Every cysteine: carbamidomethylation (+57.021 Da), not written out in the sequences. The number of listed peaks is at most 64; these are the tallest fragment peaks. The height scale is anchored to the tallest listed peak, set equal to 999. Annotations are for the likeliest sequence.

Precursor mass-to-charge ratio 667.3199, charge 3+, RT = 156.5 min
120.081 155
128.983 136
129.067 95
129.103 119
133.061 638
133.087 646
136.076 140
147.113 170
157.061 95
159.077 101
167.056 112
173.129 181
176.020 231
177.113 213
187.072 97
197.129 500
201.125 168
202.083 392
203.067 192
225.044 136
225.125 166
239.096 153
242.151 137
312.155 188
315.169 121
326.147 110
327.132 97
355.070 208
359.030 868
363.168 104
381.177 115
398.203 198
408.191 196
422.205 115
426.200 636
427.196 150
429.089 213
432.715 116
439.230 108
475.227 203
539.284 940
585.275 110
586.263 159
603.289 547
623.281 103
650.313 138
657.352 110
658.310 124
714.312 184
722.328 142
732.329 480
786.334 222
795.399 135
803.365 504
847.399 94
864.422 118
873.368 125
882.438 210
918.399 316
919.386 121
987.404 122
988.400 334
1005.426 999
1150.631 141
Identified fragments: 133.061 -> y1, 475.227 -> y4, 603.289 -> y5, 732.329 -> y6, 803.365 -> y7, 918.399 -> y8, 1005.426 -> y9, 225.125 -> b2, 312.155 -> b3, 426.200 -> b4, 539.284 -> b5, 795.399 -> b7, 882.438 -> b8, 585.275 -> y5-H2O, 586.263 -> y5-NH3, 714.312 -> y6-H2O, 786.334 -> y7-NH3, 987.404 -> y9-H2O, 988.400 -> y9-NH3, 722.328 -> y13-H2O++, 408.191 -> b4-H2O, 650.313 -> b6-NH3, 864.422 -> b8-H2O, 197.129 -> a2, 398.203 -> a4, 159.077 -> internal DA-CO, 173.129 -> internal IS-CO, 187.072 -> internal DA, 201.125 -> internal IS, 202.083 -> internal SN, 203.067 -> internal SD, 242.151 -> internal LQ, 315.169 -> internal ISN
Possible peptides:
  [Gln->pyro-Glu]-QISNLQQSISDAEQRGEN - firm, 99%
Modifications: cyclisation to pyroglutamate on the N-terminus | Molecular formula: C80H130N26O34 | Precursor mass error: +6.8 ppm | Explained intensity: 64% | Bonds covered: 13 of 17 | Protein: Keratin, type II cytoskeletal 1 (KRT1, P04264) | Residues: 418-435 | Species: Homo sapiens | Measured neutral mass: 1998.938 Da | Residues whose order the peaks leave open: Q1-I2, R15-E17

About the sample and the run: Organism(s): Homo sapiens. Sample conditions: material: colorectal tissue, microdissected cells (FFPE); clinical group: cancer. Spectra were acquired by HCD fragmentation.